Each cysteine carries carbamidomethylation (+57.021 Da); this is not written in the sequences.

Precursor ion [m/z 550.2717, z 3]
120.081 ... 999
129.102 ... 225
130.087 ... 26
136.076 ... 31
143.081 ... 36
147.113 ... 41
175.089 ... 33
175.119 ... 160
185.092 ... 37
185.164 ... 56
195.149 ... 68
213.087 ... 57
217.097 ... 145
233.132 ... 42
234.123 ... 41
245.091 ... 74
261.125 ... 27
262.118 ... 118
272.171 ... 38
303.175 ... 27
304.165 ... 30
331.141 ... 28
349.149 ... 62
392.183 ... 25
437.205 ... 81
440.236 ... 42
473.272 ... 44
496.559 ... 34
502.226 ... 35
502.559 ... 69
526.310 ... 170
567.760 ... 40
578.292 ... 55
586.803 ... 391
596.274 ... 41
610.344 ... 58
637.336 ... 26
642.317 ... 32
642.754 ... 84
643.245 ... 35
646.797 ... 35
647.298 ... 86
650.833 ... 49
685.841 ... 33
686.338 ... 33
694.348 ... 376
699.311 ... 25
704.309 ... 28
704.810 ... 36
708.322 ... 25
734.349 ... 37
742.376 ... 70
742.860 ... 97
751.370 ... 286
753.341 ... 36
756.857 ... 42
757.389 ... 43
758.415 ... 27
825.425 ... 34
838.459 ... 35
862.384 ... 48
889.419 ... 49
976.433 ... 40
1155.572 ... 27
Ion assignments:
175.119  y1
526.310  y4
586.803  y9^2
650.833  y10^2
694.348  y11^2
751.370  y12^2
262.118  b2
349.149  b3
1155.572  y9-NH3
578.292  y9-NH3^2
642.317  y10-NH3^2
685.841  y11-NH3^2
742.860  y12-NH3^2
245.091  b2-NH3
331.141  b3-H2O
234.123  a2
647.298  internal-PMRFD
120.081  immonium F
686.338  y11-NH3^2 iso1
Possible peptides:
1) FNSQPMRFDHTIR (confidence 0.99)
PTMs: none
Formula: C72H109N23O20S
Precursor error: -0.4 ppm
Matched intensity: 59%
Bonds covered: 6 of 12
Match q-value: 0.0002
Protein: Vitellogenin domain-containing protein (apobb.1, A0A8C4GX89)
Order taken from the database: P5-D9, H10-I12

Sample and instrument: Species of origin: Dicentrarchus labrax. Proteins were digested with trypsin. Instrument = Orbitrap Exploris 480.